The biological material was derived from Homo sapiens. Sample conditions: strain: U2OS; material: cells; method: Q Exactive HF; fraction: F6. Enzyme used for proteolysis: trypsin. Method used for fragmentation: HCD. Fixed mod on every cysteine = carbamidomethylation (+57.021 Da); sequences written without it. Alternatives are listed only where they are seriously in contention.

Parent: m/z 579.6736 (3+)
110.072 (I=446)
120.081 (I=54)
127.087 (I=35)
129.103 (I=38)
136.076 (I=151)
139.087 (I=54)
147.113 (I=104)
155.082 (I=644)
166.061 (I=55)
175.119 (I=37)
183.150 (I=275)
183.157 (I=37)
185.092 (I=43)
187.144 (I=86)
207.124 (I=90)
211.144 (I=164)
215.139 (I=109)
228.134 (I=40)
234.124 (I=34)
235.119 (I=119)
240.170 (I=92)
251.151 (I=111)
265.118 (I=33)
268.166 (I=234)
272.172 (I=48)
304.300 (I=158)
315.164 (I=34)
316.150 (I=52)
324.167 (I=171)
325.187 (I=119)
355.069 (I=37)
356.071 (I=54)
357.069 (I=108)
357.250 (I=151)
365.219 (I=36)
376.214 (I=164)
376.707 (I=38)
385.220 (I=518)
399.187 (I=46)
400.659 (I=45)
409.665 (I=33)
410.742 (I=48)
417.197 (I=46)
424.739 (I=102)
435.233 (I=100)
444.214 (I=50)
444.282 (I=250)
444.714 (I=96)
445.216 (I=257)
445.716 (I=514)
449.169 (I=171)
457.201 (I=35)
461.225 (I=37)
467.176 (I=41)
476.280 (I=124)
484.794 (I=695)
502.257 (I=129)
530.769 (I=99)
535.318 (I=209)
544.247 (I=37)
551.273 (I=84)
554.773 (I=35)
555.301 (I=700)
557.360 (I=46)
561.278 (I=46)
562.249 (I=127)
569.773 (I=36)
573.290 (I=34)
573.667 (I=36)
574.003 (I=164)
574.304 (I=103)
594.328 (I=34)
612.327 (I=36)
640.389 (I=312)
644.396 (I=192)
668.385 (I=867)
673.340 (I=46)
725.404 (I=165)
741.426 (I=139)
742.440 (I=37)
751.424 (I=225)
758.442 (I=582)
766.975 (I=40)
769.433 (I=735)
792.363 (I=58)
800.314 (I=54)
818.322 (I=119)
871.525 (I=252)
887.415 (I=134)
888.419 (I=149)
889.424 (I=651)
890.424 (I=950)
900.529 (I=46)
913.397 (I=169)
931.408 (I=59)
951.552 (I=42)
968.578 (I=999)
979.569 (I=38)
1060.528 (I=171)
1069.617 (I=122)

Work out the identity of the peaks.
- y(1)+ +K, 147.11
- y(3)+ +PL, 357.25
- y(4)+ +S, 444.28
- y(5)+ +I, 557.36
- y(6)+ +S, 644.40
- y(7)+ +N, 758.44
- y(8)+ +L, 871.53
- y(9)+ +P, 968.58
- y(9)++, 484.79
- y(10)+ +T, 1069.62
- y(10)++, 535.32
- b(6)+, 555.30
- b(7)+ +I, 668.39
- b(8)+ +T, 769.43
- b(8)++, 385.22
- b(10)+ +PL, 979.57
- y(1)-H2O+, 129.10
- y(9)-NH3+, 951.55
- y(9)-NH3++, 476.28
- b(8)-H2O+, 751.42
- b(8)-H2O++, 376.21
- b(8)-NH3++, 376.71
- b(9)-H2O++, 424.74
- a(7)+, 640.39
- p-H2O+++, 573.67
- p-NH3+++, 574.00
- int(PL-CO), 183.15
- int(SP), 185.09
- int(IT-CO), 187.14
- int(PL), 211.14
- int(IT), 215.14
- int(LN), 228.13
- int(PLN), 325.19

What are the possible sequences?
RGLNGGITPLNSISPLK (high, 99%)

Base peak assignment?
You are looking at y(9)+ at m/z 968.578, which corresponds to the last 9 residues (PLNSISPLK), charge 1+.

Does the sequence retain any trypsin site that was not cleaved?
1 skipped, after R1.

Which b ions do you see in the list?
b6, b7, b8 and b10.

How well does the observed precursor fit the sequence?
With a calculated m/z of 579.6721, the error comes to +2.6 ppm.